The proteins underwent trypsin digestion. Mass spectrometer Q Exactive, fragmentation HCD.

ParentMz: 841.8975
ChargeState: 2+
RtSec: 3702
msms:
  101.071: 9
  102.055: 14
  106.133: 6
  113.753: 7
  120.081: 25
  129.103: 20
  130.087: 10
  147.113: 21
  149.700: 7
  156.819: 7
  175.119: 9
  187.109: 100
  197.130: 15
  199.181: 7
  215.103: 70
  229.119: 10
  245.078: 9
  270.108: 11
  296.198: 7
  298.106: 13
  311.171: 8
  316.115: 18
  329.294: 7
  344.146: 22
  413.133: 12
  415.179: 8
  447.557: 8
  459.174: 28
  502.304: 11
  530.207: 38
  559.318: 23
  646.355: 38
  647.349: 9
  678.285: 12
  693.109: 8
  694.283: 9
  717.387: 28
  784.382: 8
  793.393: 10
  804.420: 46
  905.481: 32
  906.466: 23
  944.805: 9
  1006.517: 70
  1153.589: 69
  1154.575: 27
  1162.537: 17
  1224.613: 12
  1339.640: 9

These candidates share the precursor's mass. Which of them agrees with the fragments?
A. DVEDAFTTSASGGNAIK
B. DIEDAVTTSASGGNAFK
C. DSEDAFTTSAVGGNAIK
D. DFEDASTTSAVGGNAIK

A
Matched b and y ion counts: 16 for A, 3 for B, 4 for C and 4 for D.

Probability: 99%
Ions assigned: 147.113: y1, 502.304: y5, 559.318: y6, 646.355: y7, 717.387: y8, 804.420: y9, 905.481: y10, 1006.517: y11, 1153.589: y12, 1224.613: y13, 1339.640: y14, 784.382: y16++, 215.103: b2, 344.146: b3, 459.174: b4, 530.207: b5, 129.103: y1-H2O, 130.087: y1-NH3, 187.109: a2, 229.119: internal VE, 245.078: internal ED, 298.106: internal EDA-H2O, 316.115: internal EDA, 102.055: imm E, 120.081: imm F